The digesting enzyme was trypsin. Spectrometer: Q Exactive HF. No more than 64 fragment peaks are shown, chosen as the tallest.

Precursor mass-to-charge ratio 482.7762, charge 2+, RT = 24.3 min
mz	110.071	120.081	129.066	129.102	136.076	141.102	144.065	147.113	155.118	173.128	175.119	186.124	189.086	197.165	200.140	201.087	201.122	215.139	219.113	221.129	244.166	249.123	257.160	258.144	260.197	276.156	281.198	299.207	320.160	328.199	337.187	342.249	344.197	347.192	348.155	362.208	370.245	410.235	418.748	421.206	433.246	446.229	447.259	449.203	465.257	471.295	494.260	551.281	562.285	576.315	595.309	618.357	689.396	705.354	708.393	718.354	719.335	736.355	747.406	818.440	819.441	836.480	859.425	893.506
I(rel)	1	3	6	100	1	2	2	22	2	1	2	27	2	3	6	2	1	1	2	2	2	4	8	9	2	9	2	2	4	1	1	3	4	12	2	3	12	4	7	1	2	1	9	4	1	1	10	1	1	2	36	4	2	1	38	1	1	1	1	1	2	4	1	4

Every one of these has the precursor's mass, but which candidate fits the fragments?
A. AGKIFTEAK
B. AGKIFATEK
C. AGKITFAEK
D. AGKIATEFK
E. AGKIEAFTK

C, AGKITFAEK. The b and y ion matches total 14 for A, 13 for B, 17 for C, 11 for D and 11 for E.

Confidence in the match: 0.99
Labelled peaks: 129.10 y1-H2O, 708.39 y6, 595.31 y5, 186.12 GK internal, 147.11 y1, 347.19 y3, 370.25 b4, 494.26 y4, 447.26 y8^2, 258.14 y2-H2O, 276.16 y2, 257.16 b3, 418.75 y7^2, 129.07 b2, 893.51 y8, 410.24 y7-NH3^2, 320.16 TFA internal, 449.20 TFAE internal, 836.48 y7, 344.20 ITF-H2O internal, 249.12 TF internal, 618.36 b6, 120.08 immonium F, 342.25 a4, 362.21 ITF internal, 689.40 b7, 348.16 FAE internal, 221.13 TF-CO internal, 219.11 FA internal, 433.25 ITFA internal, 201.09 AE internal, 299.21 GKI internal, 471.30 b5, 818.44 b8, 215.14 IT internal